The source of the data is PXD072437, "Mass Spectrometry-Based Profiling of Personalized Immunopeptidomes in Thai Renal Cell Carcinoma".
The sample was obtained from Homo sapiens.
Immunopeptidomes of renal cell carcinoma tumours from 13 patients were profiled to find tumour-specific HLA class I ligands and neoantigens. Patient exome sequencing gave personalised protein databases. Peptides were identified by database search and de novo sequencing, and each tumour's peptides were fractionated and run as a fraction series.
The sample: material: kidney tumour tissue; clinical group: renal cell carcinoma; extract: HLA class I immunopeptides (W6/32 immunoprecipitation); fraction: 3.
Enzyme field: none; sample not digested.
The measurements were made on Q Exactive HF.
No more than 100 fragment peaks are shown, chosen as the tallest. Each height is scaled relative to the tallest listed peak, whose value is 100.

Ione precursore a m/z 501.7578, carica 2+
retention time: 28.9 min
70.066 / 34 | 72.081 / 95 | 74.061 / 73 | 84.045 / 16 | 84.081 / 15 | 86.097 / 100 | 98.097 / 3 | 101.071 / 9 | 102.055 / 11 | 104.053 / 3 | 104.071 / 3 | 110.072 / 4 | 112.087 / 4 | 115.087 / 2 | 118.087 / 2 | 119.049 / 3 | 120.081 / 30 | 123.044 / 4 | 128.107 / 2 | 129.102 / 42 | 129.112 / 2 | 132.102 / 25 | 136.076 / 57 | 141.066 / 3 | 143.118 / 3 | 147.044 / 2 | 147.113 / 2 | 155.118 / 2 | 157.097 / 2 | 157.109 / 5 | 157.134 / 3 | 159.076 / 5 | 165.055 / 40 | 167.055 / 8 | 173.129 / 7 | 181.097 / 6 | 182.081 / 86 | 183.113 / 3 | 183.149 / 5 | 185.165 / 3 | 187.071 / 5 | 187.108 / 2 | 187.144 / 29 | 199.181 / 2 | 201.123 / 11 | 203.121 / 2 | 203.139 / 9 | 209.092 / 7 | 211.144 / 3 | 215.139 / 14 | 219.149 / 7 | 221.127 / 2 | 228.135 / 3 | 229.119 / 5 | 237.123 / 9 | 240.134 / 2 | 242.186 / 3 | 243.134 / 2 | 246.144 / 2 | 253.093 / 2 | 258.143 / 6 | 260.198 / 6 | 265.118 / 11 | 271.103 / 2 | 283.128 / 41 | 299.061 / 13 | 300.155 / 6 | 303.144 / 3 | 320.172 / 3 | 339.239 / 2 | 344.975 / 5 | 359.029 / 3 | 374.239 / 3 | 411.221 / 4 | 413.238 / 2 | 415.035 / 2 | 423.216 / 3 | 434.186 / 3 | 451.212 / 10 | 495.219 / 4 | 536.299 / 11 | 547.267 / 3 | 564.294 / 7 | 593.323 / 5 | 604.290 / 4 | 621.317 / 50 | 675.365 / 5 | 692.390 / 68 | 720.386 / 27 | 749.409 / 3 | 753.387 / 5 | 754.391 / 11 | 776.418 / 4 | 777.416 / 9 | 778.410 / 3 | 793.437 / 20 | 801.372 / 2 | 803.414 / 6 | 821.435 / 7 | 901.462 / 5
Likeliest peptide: RYMIGVTY
P(correct): 0.99
Modified residues: none
Formula: C46H71N11O12S
Monoisotopic mass: 1001.5004 Da
Intensity explained: 63%
Backbone bonds with an ion: 6 of 7
From protein: Filamin-B (FLNB, O75369)
Precursor neutral mass: 1001.501 Da
Peak labels: y(1) at 182.081; y(2) at 283.128; b(2) at 320.172; b(3) at 451.212; b(4) at 564.294; b(5) at 621.317; b(6) at 720.386; b(7) at 821.435; b(7)++ at 411.221; y(2)-H2O at 265.118; b(2)-NH3 at 303.144; b(3)-NH3 at 434.186; b(4)-NH3 at 547.267; b(5)-NH3 at 604.290; a(1) at 129.112; a(3) at 423.216; a(4) at 536.299; a(5) at 593.323; a(6) at 692.390; a(7) at 793.437; int. GV-CO at 129.102; int. GV at 157.097; int. VT-CO at 173.129; int. VT-H2O at 183.113; int. VT at 201.123; int. GVT-H2O at 240.134; int. GVT at 258.143; imm(V) at 72.081; imm(T) at 74.061; imm(L/I) at 86.097; imm(M) at 104.053; imm(R-NH3) at 112.087; imm(Y) at 136.076